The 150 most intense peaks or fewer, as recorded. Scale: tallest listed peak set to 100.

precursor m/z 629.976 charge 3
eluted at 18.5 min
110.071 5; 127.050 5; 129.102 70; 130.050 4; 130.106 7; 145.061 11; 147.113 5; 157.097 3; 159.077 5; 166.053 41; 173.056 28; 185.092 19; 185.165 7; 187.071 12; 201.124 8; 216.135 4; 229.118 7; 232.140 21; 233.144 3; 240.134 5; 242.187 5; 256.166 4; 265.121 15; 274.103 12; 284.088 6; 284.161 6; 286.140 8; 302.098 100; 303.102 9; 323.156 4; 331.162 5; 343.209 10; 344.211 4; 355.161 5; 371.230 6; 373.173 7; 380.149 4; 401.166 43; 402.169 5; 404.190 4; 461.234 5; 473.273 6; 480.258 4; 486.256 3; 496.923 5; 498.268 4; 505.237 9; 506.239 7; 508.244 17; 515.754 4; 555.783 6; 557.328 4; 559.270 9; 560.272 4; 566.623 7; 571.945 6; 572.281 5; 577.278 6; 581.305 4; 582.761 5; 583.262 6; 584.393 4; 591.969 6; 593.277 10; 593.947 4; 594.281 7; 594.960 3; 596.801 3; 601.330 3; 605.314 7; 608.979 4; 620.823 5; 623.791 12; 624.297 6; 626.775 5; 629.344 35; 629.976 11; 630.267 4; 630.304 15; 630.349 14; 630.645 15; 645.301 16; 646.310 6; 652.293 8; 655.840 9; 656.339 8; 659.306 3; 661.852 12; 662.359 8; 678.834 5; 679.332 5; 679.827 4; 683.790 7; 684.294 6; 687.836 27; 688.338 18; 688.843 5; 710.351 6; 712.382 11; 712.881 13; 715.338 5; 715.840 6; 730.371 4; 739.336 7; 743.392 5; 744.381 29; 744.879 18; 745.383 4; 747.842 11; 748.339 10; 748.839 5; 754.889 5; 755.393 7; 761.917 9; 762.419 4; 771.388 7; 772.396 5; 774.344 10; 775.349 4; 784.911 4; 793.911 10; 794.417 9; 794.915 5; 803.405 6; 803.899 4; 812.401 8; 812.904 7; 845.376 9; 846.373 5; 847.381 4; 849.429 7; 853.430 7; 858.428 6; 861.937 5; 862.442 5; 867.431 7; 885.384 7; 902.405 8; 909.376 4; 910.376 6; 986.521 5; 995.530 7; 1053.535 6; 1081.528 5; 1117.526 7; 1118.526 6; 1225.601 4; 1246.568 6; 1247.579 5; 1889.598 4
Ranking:
- DGEVIKESKQEHKDVM[+15.9949] | almost certain
Calculated mass: 1886.9044 Da
Cleavages seen: 14 of 15
From protein: Glial fibrillary acidic protein (GFAP, P14136)
Position in protein: 417-432
Species: Homo sapiens
Stretches of unproven order: D1-G2
Peaks accounted for: b(3)+ at 302.098 | b(4)+ at 401.166 | y(1)+ at 166.053 | y(12)++ at 744.381 | b(2)+ at 173.056 | y(11)++ at 687.836 | y(11)++ M+1 at 688.338 | y(12)++ M+1 at 744.879 | y(4)+ at 508.244 | y(5)+ at 645.301 | y(2)+ at 265.121 | y(12)-CH4SO++ M+1 at 712.881 | y(10)++ at 623.791 | a(3)+ at 274.103 | internal-GE at 187.071 | prec+++ at 629.976 | y(12)-CH4SO++ at 712.382 | a(2)+ at 145.061 | y(6)+ at 774.344 | y(13)++ at 793.911 | b(3)+ M+1 at 303.102 | y(13)++ M+1 at 794.417 | y(13)-CH4SO++ at 761.917 | y(11)-CH4SO++ at 655.840 | y(9)++ at 559.270 | b(14)++ at 812.401 | internal-GEV at 286.140 | y(2)-CH4SO+ at 201.124 | y(7)+ at 902.405 | y(11)-CH4SO++ M+1 at 656.339 | b(15)-NH3++ at 853.430 | internal-EV at 229.118 | b(7)+ at 771.388 | y(9)+ at 1117.526 | y(7)-NH3+ at 885.384 | b(13)++ M+1 at 755.393 | y(14)-H2O++ at 849.429 | b(14)++ M+1 at 812.904 | a(4)+ at 373.173 | y(5)+ M+1 at 646.310 | b(3)-H2O+ at 284.088 | b(8)+ at 858.428 | internal-IKE at 371.230 | internal-KESK at 473.273 | y(6)-CH4SO+ at 710.351 | b(14)-H2O++ at 803.405 | y(9)+ M+1 at 1118.526 | y(9)-CH4SO+ at 1053.535 | y(10)++ M+1 at 624.297 | y(10)+ at 1246.568 | y(11)-NH3++ at 679.332 | y(13)++ M+2 at 794.915 | y(11)-H2O++ at 678.834 | internal-GE-CO at 159.077 | internal-IK at 242.187 | b(9)+ at 986.521 | y(11)++ M+2 at 688.843 | b(13)++ at 754.889 | y(10)+ M+1 at 1247.579 | b(4)+ M+1 at 402.169 | b(7)+ M+1 at 772.396 | imm(H) at 110.071 | b(15)++ at 861.937 | b(15)++ M+1 at 862.442 | a(7)+ at 743.392 | y(3)+ at 380.149 | y(5)++ at 323.156 | b(14)-H2O++ M+1 at 803.899 | internal-HKDV at 480.258 | y(5)-CH4SO+ at 581.305 | y(13)-H2O++ at 784.911 | y(8)++ at 515.754 | y(12)++ M+2 at 745.383 | internal-SK at 216.135 | y(13)-CH4SO++ M+1 at 762.419 | y(6)+ M+1 at 775.349 | b(11)-H2O+ at 1225.601

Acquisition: The biological source of the sample is Homo sapiens. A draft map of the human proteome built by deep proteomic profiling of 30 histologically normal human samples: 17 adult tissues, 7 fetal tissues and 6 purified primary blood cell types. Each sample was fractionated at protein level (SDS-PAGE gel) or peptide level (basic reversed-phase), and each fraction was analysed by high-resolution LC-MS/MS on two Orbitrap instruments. Experimental condition: clinical group: histologically normal; time: adult; material: frontal cortex; extract: basic reversed-phase peptide fractionation; method: basic reversed-phase fractionation, LTQ Orbitrap Elite; fraction: 04. The method of fragmentation was HCD.